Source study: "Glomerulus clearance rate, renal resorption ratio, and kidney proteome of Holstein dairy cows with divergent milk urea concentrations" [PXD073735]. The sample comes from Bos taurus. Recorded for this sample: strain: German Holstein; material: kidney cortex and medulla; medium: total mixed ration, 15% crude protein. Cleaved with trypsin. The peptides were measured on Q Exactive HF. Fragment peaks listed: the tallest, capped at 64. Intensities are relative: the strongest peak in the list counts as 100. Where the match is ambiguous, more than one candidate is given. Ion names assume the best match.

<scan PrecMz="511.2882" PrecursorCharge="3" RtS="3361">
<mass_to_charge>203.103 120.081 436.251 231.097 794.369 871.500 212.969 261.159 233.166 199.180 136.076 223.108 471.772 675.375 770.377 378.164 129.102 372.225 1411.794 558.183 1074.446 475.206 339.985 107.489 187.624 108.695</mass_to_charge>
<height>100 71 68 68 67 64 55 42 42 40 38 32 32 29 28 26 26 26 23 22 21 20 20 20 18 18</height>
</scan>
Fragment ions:
mz,ion
675.375,y6
871.500,y8 +PV
436.251,y8^2+
471.772,y9^2+ +A
231.097,b2 +TE
378.164,b3 +F
203.103,a2
233.166,internal FL-CO
261.159,internal FL
120.081,imm. F
Potential peptides:
  TEFLVAPVDVASKR, 90%
Theoretical neutral mass: 1530.8406 Da; Precursor mass error: +1.4 ppm; Share of listed intensity explained: 53%; Backbone bonds with an ion: 5 of 13; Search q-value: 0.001; Precursor neutral mass: 1530.843 Da